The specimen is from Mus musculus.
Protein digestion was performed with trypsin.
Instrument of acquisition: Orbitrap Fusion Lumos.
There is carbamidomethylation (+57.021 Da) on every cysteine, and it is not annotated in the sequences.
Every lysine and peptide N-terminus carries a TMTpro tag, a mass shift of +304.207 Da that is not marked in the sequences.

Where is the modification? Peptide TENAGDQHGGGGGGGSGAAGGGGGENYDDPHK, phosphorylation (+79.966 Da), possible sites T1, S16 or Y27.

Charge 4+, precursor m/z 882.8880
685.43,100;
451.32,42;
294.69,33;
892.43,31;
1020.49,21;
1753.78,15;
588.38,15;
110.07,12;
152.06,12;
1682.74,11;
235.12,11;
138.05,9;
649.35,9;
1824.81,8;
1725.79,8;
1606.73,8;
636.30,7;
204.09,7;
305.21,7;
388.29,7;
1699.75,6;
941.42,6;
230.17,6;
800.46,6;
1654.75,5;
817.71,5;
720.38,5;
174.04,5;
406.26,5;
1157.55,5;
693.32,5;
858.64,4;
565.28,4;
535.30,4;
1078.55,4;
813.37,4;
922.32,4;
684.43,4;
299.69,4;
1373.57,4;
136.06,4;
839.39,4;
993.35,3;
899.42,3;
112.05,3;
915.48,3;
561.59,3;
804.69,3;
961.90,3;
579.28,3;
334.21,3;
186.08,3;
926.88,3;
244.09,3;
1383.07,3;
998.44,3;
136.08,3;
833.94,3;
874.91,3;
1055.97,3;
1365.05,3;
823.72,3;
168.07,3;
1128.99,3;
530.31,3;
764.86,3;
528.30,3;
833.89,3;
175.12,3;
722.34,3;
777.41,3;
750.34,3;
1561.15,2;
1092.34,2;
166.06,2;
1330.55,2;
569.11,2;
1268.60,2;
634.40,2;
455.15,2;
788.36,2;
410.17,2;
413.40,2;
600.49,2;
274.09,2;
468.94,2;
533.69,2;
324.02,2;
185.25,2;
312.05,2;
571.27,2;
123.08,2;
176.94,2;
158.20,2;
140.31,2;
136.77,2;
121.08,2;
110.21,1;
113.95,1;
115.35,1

Modified at S16: TENAGDQHGGGGGGGS[Phospho]GAAGGGGGENYDDPHK. Ion evidence (y14 2+ at 839.39, y6 at 1078.55 and y13 at 1606.73) fits S16, not Y27. Checked against b3 at 649.35, b6 at 892.43 and b7 at 1020.49: S16 fits, no fit for T1.

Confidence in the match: secure
Fragment ions: 110.07 is imm. H, 136.08 is imm. Y, 235.12 is internal PH, 244.09 is internal EN, 294.69 is y2 2+, 305.21 is intact tag, 406.26 is b1, 451.32 is y1, 535.30 is b2, 579.28 is b8 2+, 588.38 is y2, 636.30 is b10 2+, 649.35 is b3, 685.43 is y3, 693.32 is b12 2+, 720.38 is b4, 750.34 is b14 2+, 777.41 is b5, 800.46 is y4, 813.37 is b16-H3PO4 2+, 839.39 is y14 2+, 874.91 is y15 2+, 892.43 is b6, 915.48 is y5, 941.42 is b20-H3PO4 2+, 961.90 is b19 2+, 998.44 is b22-H3PO4 2+, 1020.49 is b7, 1078.55 is y6, 1157.55 is b8, 1373.57 is b29-H3PO4 2+, 1606.73 is y13, 1682.74 is b17-H3PO4, 1753.78 is b18-H3PO4, 1824.81 is b19-H3PO4